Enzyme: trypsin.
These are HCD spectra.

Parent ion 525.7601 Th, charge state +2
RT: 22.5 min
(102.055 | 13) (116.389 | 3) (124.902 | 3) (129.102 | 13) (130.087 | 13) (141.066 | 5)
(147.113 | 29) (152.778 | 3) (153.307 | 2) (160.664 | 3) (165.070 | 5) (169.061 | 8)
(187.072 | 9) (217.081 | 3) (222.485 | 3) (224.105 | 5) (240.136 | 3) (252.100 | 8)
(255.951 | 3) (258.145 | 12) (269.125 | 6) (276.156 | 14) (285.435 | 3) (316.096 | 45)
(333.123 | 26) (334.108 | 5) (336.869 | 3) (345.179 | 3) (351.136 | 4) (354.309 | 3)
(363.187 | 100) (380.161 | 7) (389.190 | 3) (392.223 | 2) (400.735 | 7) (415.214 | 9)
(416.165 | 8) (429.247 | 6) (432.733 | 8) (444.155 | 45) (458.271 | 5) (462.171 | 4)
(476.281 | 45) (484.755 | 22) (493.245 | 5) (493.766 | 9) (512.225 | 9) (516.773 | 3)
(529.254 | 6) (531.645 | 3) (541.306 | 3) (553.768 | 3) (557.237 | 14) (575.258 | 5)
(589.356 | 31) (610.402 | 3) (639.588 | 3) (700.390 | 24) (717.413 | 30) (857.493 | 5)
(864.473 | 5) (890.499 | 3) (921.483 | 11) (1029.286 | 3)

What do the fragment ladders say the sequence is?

Precursor m/z 525.7601 at 2+ works out to 1049.506 Da neutral mass.

Stepping through the y ions from the C-terminus, beginning from water plus a proton (19.018):
y1 147.113: +128.095 = K
y2 276.156: +129.043 = E
y3 363.187: +87.031 = S
y4 476.281: +113.094 = L/I
y5 589.356: +113.075 = L/I
y6 717.413: +128.057 = Q
y8 921.483: +204.070 = a gap consistent with F + G, or G + M(+15.99)
MH+ minus the last y ion: 129.03 = E

Beginning at a proton (1.007), read the b ions from the N-terminus:
b? 187.072: +186.065 = a gap consistent with W, or A + D, or E + G
b? 334.108: +147.036 = M(+15.99)
b? 462.171: +128.063 = Q
b? 575.258: +113.087 = L/I

b 187.072 plus y 921.483 differs from the neutral mass plus two protons by 57.03 = G

Peptide matched to the spectrum: EGM(+15.99)QLISEK, computed mass 1049.506 Da. The mass differences alone cannot distinguish L from I.

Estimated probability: 99%
Peak identities: 363.187 -> y3, 316.096 -> b3-H2O, 476.281 -> y4, 444.155 -> b4-H2O, 589.356 -> y5, 717.413 -> y6, 147.113 -> y1, 333.123 -> internal-GM(+15.99)Q, 700.390 -> y6-NH3, 557.237 -> b5-H2O, 276.156 -> y2, 130.087 -> y1-NH3, 102.055 -> a1, 129.102 -> y1-H2O, 258.145 -> y2-H2O, 921.483 -> y8, 187.072 -> b2, 493.766 -> precursor-CH4SO 2+, 169.061 -> b2-H2O, 432.733 -> y7 2+, 575.258 -> b5, 334.108 -> b3, 462.171 -> b4, 217.081 -> internal-SE, 345.179 -> y3-H2O